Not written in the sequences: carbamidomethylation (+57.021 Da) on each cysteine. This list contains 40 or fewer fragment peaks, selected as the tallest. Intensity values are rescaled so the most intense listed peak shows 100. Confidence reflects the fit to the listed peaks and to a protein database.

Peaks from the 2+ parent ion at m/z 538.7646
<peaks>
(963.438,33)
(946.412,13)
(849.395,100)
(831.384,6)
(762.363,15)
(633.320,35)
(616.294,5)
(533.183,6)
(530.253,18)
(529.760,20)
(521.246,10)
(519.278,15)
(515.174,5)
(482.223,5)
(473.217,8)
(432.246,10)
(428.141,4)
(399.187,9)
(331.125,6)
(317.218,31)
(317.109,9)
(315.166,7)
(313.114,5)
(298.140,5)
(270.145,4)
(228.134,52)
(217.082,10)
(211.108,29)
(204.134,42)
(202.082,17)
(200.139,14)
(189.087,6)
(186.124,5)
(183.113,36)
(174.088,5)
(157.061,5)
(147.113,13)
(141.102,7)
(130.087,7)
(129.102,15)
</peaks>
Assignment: LNSENSDLGK, probability 99%
Mods: none
Calculated mass: 1075.5146 Da
Bond coverage: 9 of 9
Precursor neutral mass: 1075.515 Da
Residues the ladder does not order: none
Matched peaks: 849.395 (y8) | 228.134 (b2) | 204.134 (y2) | 633.320 (y6) | 963.438 (y9) | 317.218 (y3) | 211.108 (b2-NH3) | 529.760 (prec-H2O^2) | 530.253 (prec-NH3^2) | 202.082 (internal NS) | 129.102 (y1-H2O) | 762.363 (y7) | 519.278 (y5) | 200.139 (a2) | 147.113 (y1) | 946.412 (y9-NH3) | 432.246 (y4) | 217.082 (internal SE) | 317.109 (internal NSD) | 473.217 (y9-H2O^2) | 315.166 (b3) | 130.087 (y1-NH3) | 331.125 (internal NSE) | 189.087 (internal SE-CO) | 831.384 (y8-H2O) | 298.140 (b3-NH3) | 186.124 (y2-H2O) | 482.223 (y9^2) | 174.088 (internal NS-CO) | 313.114 (internal NSE-H2O) | 616.294 (y6-NH3)

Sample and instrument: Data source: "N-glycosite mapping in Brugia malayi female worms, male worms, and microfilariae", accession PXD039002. In terms of species, the sample is from Brugia malayi. Conditions of this sample: material: whole worms; time: adult male; treatment: PNGase F deglycosylation in 18O water; extract: total tryptic peptides (no enrichment). Protease used: trypsin. The measurements were made on Q Exactive.